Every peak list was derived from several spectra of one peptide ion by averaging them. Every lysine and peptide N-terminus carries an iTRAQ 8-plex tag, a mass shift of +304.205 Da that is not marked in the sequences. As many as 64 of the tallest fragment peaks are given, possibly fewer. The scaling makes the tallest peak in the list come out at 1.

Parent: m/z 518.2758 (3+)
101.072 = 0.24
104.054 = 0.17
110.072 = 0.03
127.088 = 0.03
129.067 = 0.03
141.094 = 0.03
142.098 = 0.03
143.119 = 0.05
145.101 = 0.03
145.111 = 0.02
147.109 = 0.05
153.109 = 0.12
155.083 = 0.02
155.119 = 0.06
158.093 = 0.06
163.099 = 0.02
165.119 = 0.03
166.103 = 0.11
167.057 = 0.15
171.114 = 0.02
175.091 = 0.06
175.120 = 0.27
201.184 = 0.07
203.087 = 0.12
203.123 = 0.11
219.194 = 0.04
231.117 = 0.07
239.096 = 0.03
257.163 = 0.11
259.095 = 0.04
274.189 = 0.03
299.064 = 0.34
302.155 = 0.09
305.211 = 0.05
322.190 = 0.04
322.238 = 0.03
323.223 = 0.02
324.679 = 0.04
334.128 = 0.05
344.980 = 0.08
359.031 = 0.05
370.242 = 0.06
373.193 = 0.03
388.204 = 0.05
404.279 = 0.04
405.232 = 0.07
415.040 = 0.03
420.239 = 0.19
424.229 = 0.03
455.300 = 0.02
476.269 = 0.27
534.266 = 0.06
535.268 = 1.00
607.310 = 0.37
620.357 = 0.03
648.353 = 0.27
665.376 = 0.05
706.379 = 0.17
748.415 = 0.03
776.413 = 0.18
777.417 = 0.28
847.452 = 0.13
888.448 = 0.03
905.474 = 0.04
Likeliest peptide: DDLQAVMAMVR [near certain]
Mods: only the fixed ones; Chemical formula: C58[13C]7H113N18[15N]O20S2; Theoretical neutral mass: 1551.8056 Da; Share of listed intensity explained: 72%; Bond coverage: 10 of 10; Residues whose order the peaks leave open: none
Peak assignments:
101.072 = 0.24 imm(Q)
104.054 = 0.17 imm(M)
110.072 = 0.03 ?
127.088 = 0.03 ?
129.067 = 0.03 ?
141.094 = 0.03 ?
142.098 = 0.03 ?
143.119 = 0.05 internal AV-CO
145.101 = 0.03 ?
145.111 = 0.02 ?
147.109 = 0.05 ?
153.109 = 0.12 ?
155.083 = 0.02 ?
155.119 = 0.06 ?
158.093 = 0.06 y1-NH3+
163.099 = 0.02 ?
165.119 = 0.03 ?
166.103 = 0.11 ?
167.057 = 0.15 ?
171.114 = 0.02 internal AV
175.091 = 0.06 internal MA-CO
175.120 = 0.27 y1+
201.184 = 0.07 ?
203.087 = 0.12 internal MA
203.123 = 0.11 internal VM-CO
219.194 = 0.04 ?
231.117 = 0.07 internal VM
239.096 = 0.03 ?
257.163 = 0.11 y2-NH3+
259.095 = 0.04 ?
274.189 = 0.03 y2+
299.064 = 0.34 ?
302.155 = 0.09 internal AVM
305.211 = 0.05 cleaved tag
322.190 = 0.04 ?
322.238 = 0.03 ?
323.223 = 0.02 ?
324.679 = 0.04 ?
334.128 = 0.05 internal MAM
344.980 = 0.08 ?
359.031 = 0.05 ?
370.242 = 0.06 ?
373.193 = 0.03 internal AVMA
388.204 = 0.05 y3-NH3+
404.279 = 0.04 ?
405.232 = 0.07 y3+
415.040 = 0.03 ?
420.239 = 0.19 b1+
424.229 = 0.03 ?
455.300 = 0.02 ?
476.269 = 0.27 y4+
534.266 = 0.06 ?
535.268 = 1.00 b2+
607.310 = 0.37 y5+
620.357 = 0.03 a3+
648.353 = 0.27 b3+
665.376 = 0.05 ?
706.379 = 0.17 y6+
748.415 = 0.03 a4+
776.413 = 0.18 b4+
777.417 = 0.28 y7+
847.452 = 0.13 b5+
888.448 = 0.03 y8-NH3+
905.474 = 0.04 y8+

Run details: Sample: Escherichia coli. The fragmentation method was HCD.